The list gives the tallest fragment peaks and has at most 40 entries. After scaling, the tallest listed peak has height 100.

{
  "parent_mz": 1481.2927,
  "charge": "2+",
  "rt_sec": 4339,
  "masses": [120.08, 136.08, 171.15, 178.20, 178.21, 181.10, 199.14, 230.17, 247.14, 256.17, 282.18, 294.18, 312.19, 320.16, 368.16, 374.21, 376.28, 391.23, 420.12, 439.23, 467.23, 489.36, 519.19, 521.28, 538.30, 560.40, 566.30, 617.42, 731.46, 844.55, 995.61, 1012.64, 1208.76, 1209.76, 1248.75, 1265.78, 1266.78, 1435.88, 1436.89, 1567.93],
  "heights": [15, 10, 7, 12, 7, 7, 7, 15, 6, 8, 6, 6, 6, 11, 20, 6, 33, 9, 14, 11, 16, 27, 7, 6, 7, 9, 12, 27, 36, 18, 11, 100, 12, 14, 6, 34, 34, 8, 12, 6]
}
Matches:
* VVGYFVSGC(cam)DPTIMGIGPVPAINGALK(tmt), probability 99%
Mass error: +0.1 ppm
From protein: 3-ketoacyl-CoA thiolase, mitochondrial (Acaa2, Q8BWT1)
Residues: 279-305
Observed mass: 2960.571 Da
Peak labels:
- y8, 1012.64
- y5, 731.46
- y11 isotope, 1266.78
- y11, 1265.78
- y1, 376.28
- y2, 489.36
- y4, 617.42
- int. GYF, 368.16
- y6, 844.55
- int. VGYF, 467.23
- imm F, 120.08
- tag ion, 230.17
- int. SGC(cam)D, 420.12
- y10 isotope, 1209.76
- y13 isotope, 1436.89
- y10, 1208.76
- b5, 566.30
- int. VGY, 320.16
- y8-NH3, 995.61
- imm Y, 136.08
- y3, 560.40
- b3, 256.17
- y13, 1435.88
- a5, 538.30
- a2, 171.15
- b2, 199.14
- y11-NH3, 1248.75
- int. FV, 247.14
- int. PVP, 294.18
- int. PAI, 282.18
- int. PTI, 312.19

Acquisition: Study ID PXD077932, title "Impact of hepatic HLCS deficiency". The sample derives from Mus musculus. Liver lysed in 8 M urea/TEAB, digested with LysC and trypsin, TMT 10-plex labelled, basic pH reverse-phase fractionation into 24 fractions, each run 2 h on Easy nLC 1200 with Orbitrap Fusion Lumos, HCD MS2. The sample: run type: fraction series; material: liver; genotype: Hlcs floxed; time: 24 h fasted; tmt mix: eGFP-injected control and iCre-injected Hlcs liver knockout; fraction: 11. Proteolysis was carried out with trypsin. The instrument in this experiment was Orbitrap Fusion Lumos; ions were fragmented by HCD.